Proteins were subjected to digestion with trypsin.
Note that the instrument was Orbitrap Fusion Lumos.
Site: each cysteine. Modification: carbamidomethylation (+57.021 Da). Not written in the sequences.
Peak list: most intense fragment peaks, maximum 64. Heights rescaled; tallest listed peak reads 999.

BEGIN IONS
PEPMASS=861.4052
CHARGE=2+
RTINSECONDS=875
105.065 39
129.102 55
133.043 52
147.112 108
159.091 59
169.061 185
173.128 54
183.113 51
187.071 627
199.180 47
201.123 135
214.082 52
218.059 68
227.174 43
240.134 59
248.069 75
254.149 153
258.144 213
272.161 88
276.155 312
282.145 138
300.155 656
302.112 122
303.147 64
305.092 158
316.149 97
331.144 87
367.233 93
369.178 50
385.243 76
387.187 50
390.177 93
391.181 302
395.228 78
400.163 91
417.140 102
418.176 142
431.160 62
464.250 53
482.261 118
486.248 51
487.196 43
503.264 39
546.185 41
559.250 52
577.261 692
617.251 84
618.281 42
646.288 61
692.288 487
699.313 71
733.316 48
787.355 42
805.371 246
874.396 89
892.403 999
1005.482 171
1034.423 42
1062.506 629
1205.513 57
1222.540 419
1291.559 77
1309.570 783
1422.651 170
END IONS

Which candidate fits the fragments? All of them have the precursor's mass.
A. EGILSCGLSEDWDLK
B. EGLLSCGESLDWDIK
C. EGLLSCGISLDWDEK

Option: C; peptide: EGLLSCGISLDWDEK.

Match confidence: 99%
Annotation: 147.112 [y1 +K]; 276.155 [y2 +E]; 391.181 [y3 +D]; 577.261 [y4 +W]; 692.288 [y5 +D]; 805.371 [y6 +L]; 892.403 [y7 +S]; 1005.482 [y8 +I]; 1062.506 [y9 +G]; 1222.540 [y10 +C]; 1309.570 [y11 +S]; 1422.651 [y12 +L]; 187.071 [b2 +EG]; 300.155 [b3 +L]; 129.102 [y1-H2O]; 258.144 [y2-H2O]; 559.250 [y4-H2O]; 787.355 [y6-H2O]; 874.396 [y7-H2O]; 1205.513 [y10-NH3]; 1291.559 [y11-H2O]; 646.288 [y11-H2O^2+]; 169.061 [b2-H2O]; 282.145 [b3-H2O]; 395.228 [b4-H2O]; 482.261 [b5-H2O]; 699.313 [b7-H2O]; 272.161 [a3]; 173.128 [int LS-CO]; 183.113 [int LS-H2O]; 199.180 [int LL-CO]; 201.123 [int LS]; 218.059 [int CG]; 227.174 [int LL]; 248.069 [int SC]; 302.112 [int DW]; 305.092 [int SCG]; 316.149 [int SLD]; 331.144 [int CGI]; 417.140 [int DWD]; 418.176 [int LSCG]; 546.185 [int DWDE]; 133.043 [immonium C(cam)]; 159.091 [immonium W]